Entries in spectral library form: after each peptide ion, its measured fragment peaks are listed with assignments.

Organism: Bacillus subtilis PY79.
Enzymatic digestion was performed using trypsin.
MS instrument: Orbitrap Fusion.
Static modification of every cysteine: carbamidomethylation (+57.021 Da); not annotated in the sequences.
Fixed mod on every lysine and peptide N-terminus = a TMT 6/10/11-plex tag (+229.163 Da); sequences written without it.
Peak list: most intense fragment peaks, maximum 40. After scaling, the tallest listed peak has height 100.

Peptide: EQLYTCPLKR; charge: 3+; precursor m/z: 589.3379
-----
133.04[4] (imm(C(cam)))
136.08[8] (imm(Y))
175.12[8] (y1)
176.16[3]
188.16[3]
230.17[21] (tag ion)
248.18[4]
259.27[100]
331.22[4] (a1)
359.21[6] (b1)
376.28[4]
487.27[16] (b2)
515.35[3] (y2-NH3)
572.36[5] (a3)
600.36[17] (b3)
682.48[4]
704.91[4]
725.49[11] (y4-NH3)
742.52[8] (y4)
763.42[9] (b4)
804.44[7]
846.46[4] (b5-H2O)
864.47[6] (b5)
888.51[6]
902.54[4] (y5)
1003.59[8] (y6)
1024.50[3] (b6)
1166.66[11] (y7)
1250.68[4]
1280.74[4]
1390.78[3] (y9-NH3)
1434.76[4]
1449.76[3]
1450.76[17]
1452.76[3]
1536.84[3]
1590.87[6]
1592.92[11]
1608.88[67]
1766.01[37] (precursor)
-----
Match probability: 0.99